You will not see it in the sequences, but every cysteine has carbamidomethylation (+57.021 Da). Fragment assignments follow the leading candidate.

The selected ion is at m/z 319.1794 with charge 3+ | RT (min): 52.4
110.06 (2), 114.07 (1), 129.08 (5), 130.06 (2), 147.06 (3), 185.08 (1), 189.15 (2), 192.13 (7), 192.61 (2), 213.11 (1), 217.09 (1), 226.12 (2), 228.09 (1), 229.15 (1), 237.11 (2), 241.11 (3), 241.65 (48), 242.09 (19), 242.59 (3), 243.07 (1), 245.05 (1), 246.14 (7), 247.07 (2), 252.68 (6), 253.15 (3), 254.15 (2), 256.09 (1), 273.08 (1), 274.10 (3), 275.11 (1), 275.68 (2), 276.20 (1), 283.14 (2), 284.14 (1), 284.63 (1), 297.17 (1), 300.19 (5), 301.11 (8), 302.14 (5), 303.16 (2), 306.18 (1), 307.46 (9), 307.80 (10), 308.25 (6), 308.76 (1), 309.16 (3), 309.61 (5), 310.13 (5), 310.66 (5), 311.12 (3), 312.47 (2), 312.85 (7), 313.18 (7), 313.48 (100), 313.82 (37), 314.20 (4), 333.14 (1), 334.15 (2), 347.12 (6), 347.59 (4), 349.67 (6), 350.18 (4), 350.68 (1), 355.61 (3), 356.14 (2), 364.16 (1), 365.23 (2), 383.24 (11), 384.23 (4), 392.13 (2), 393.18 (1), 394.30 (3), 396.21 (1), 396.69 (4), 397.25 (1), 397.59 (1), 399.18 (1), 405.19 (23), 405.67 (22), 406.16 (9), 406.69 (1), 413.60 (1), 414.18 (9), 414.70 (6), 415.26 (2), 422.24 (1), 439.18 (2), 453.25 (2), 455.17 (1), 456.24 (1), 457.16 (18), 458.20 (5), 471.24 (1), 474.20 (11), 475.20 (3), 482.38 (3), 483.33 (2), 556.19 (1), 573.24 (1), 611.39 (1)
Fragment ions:
147.06 → y1
241.65 → y4^2
246.14 → y2
313.48 → precursor-H2O^3
383.24 → y3
405.19 → b7^2 or y7-H2O^2
414.18 → y7^2
457.16 → b4-NH3
458.20 → b4-NH3+i
474.20 → b4
475.20 → b4+i
482.38 → y4
Matches:
* KESEVHVK (secure)
PTMs: none
Theoretical neutral mass: 954.5134 Da
Share of listed intensity explained: 43%

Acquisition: Experimental condition: organism: Oryzias latipes; material: whole body. Protease used: trypsin. MS2 resolution: low (0.5 m/z tolerance).